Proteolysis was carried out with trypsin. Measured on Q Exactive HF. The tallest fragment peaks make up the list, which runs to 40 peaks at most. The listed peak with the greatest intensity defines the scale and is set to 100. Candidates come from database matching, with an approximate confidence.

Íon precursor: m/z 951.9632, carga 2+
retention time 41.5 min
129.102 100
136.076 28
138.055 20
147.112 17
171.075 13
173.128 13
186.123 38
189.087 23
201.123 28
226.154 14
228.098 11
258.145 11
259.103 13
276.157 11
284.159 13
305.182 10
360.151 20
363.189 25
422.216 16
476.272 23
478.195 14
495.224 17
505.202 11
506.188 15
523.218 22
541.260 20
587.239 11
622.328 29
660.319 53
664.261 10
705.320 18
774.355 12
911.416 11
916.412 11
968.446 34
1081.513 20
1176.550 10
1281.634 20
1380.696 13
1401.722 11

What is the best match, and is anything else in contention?
TSGNYVTVIGHNPEEGKT (0.99)

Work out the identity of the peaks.
y6 660.32, internal-GK 186.12, y9 968.45, internal-VT 201.12, imm. Y 136.08, b2 189.09, b5 523.22, y12 1281.63, y10 1081.51, y10++ 541.26, b4 360.15, b7-H2O 705.32, internal-IGHN 422.22, b5-NH3 506.19, b2-H2O 171.08, y13 1380.70, internal-SGN 259.10, internal-VT-CO 173.13, y7 774.36, y8 911.42, b3-H2O 228.10, b5-H2O 505.20, y3 305.18

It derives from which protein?
60S ribosomal protein L2A (An17g01360, A0A254TZU8, Aspergillus niger), residues 129 to 146 (other genes whose proteins hold it: 5).